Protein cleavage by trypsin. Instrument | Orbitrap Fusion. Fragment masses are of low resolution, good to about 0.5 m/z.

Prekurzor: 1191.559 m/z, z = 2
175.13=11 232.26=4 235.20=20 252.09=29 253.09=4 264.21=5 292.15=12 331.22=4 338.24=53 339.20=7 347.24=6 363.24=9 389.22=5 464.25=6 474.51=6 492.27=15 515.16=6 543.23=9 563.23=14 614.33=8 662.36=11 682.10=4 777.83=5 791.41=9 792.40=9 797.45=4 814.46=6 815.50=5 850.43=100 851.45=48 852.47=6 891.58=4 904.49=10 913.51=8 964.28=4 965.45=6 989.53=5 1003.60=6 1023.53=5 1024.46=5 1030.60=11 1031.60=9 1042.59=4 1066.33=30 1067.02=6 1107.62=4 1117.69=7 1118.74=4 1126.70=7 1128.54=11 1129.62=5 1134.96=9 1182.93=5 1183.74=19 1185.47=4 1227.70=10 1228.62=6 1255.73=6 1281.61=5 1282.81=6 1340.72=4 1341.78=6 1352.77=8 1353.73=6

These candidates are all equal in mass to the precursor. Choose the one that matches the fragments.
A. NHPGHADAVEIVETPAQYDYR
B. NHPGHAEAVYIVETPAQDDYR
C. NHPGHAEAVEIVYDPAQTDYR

Candidate C. b and y ions that find a matching peak: 11 for A, 10 for B and 17 for C.

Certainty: secure, 99%
Annotated peaks:
175.13 y1
235.20 b2-NH3
252.09 b2
331.22 b3-H2O
338.24 y2
389.22 b4-NH3
543.23 b5
614.33 b6
797.45 b8-NH3
814.46 b8
850.43 y7
851.45 y7 iso1
913.51 b9
965.45 y8
1024.46 b10-H2O
1042.59 b10
1066.33 y19++
1128.54 y9
1129.62 y9 iso1
1134.96 y20++
1227.70 y10
1228.62 y10 iso1
1340.72 y11